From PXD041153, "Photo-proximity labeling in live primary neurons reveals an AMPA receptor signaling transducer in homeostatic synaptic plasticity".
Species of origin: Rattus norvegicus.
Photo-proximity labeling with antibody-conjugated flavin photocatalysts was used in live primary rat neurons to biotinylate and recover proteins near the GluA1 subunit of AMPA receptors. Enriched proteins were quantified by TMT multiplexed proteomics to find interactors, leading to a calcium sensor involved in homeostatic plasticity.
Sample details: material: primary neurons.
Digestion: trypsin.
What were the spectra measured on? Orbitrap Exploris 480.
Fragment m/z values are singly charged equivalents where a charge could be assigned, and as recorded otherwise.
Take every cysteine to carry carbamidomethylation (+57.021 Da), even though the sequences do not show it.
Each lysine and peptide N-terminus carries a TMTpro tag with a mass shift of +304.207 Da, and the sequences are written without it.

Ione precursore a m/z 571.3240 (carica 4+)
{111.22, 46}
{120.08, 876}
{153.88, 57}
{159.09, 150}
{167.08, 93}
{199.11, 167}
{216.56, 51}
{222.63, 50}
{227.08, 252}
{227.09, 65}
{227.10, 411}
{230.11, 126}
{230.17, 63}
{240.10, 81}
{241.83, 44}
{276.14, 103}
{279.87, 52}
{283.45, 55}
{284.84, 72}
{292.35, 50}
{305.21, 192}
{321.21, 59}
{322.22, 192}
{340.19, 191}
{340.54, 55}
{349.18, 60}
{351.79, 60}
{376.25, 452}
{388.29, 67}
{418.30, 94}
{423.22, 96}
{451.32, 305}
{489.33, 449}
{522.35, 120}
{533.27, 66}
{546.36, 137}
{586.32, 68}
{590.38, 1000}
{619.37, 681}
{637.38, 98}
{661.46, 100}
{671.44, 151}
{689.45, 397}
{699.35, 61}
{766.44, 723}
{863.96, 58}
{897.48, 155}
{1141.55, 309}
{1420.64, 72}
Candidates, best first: unidentified
Neutral mass: 2281.267 Da